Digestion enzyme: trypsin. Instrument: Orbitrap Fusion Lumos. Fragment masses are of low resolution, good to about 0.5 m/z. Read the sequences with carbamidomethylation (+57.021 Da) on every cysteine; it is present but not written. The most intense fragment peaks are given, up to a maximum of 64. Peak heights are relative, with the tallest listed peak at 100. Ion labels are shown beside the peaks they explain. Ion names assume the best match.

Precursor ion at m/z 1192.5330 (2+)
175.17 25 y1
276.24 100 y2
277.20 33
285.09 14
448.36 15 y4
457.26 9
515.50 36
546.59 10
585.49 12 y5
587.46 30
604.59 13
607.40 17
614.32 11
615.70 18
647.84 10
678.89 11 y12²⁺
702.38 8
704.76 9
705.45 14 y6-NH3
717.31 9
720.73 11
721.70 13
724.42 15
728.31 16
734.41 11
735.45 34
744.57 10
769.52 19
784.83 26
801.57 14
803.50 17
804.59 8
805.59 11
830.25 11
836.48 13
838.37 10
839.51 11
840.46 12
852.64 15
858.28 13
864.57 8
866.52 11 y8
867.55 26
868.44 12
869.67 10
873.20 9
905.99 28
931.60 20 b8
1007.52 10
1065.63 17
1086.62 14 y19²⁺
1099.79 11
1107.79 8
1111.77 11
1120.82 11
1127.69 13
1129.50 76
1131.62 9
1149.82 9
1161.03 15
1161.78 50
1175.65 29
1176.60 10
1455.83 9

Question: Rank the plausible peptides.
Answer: VLM[+15.9949]TDAHM[+15.9949]PPHQQGSHHGDTR (prob. 0.99)

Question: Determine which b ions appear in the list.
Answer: b8.

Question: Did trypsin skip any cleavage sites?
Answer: No, none.

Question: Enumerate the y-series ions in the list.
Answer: y1, y2, y4, y5, y8, y12 and y19.